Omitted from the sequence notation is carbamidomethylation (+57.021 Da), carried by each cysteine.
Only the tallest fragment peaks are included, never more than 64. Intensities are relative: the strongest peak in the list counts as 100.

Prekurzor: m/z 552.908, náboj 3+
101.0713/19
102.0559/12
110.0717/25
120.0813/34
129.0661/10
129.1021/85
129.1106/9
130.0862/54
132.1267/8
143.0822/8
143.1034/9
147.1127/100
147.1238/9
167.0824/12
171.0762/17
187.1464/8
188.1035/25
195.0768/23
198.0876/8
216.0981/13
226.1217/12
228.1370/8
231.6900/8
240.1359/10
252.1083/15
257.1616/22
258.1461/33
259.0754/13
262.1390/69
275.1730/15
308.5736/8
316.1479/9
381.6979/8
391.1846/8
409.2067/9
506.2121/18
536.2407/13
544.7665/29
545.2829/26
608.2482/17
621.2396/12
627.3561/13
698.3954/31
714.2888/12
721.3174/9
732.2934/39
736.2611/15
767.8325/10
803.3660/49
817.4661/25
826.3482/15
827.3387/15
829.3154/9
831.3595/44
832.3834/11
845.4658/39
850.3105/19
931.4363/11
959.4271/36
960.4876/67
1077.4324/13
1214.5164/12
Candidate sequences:
* NTINHNLNDDDEDK [99%]
Formula: C65H101N21O30
Monoisotopic mass: 1655.7023 Da
Cleavages seen: 9 of 13
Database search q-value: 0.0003
Measured neutral mass: 1655.702 Da
Stretches of unproven order: N1-T2, I3-H5, N6-L7
Interpreted peaks:
101.0713/19 none
102.0559/12 immonium E
110.0717/25 immonium H
120.0813/34 none
129.0661/10 none
129.1021/85 y1-H2O
129.1106/9 none
130.0862/54 y1-NH3
132.1267/8 none
143.0822/8 none
143.1034/9 none
147.1127/100 y1
147.1238/9 none
167.0824/12 none
171.0762/17 none
187.1464/8 none
188.1035/25 a2
195.0768/23 none
198.0876/8 b2-H2O
216.0981/13 b2
226.1217/12 none
228.1370/8 none
231.6900/8 none
240.1359/10 none
252.1083/15 none
257.1616/22 none
258.1461/33 none
259.0754/13 none
262.1390/69 y2
275.1730/15 none
308.5736/8 none
316.1479/9 none
381.6979/8 none
391.1846/8 y3
409.2067/9 none
506.2121/18 y4
536.2407/13 none
544.7665/29 none
545.2829/26 none
608.2482/17 none
621.2396/12 y5
627.3561/13 none
698.3954/31 none
714.2888/12 none
721.3174/9 y12²⁺
732.2934/39 none
736.2611/15 y6
767.8325/10 none
803.3660/49 none
817.4661/25 none
826.3482/15 none
827.3387/15 none
829.3154/9 none
831.3595/44 none
832.3834/11 none
845.4658/39 none
850.3105/19 y7
931.4363/11 none
959.4271/36 none
960.4876/67 none
1077.4324/13 y9
1214.5164/12 none

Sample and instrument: Cleaved with trypsin. Precursors were fragmented using HCD.